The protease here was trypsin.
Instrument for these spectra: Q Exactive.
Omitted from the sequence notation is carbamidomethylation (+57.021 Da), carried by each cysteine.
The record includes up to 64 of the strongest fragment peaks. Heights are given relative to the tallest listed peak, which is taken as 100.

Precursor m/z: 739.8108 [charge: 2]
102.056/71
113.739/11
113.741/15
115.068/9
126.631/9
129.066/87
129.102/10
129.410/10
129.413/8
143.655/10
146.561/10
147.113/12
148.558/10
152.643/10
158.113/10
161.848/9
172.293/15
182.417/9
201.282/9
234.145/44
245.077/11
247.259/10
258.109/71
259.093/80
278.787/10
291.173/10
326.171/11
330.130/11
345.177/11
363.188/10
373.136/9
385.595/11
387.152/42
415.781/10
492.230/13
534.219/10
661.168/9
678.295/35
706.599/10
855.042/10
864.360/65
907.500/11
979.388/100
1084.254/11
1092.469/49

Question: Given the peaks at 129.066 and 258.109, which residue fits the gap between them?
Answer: That is a gap of 129.043, so it matches glutamate (E) (residue mass 129.043).

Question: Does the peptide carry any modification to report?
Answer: No, there is none to report.

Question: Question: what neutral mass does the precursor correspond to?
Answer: It is 1477.607 Da, since (m/z − 1.00728) × 2 gives that value.

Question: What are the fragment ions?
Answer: 147.113 = y1 | 234.145 = y2 | 363.188 = y3 | 492.230 = y4 | 678.295 = y6 | 864.360 = y8 | 979.388 = y9 | 1092.469 = y10 | 129.066 = b2 | 258.109 = b3 | 387.152 = b4 | 129.102 = y1-H2O | 345.177 = y3-H2O | 245.077 = internal DE | 259.093 = internal EE | 330.130 = internal AEE | 373.136 = internal DGEA | 102.056 = imm E

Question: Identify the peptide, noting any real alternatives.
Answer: GAEELDGEADEESK
How sure: secure

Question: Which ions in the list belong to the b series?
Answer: b2, b3 and b4.

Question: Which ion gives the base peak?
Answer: The peak at m/z 979.388 belongs to y9, i.e. the last 9 residues (DGEADEESK), charge 1+.

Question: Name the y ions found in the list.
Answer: y1, y2, y3, y4, y6, y8, y9 and y10.

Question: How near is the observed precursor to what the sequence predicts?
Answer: The calculated value is m/z 739.8101, and the resulting error is +1.0 ppm.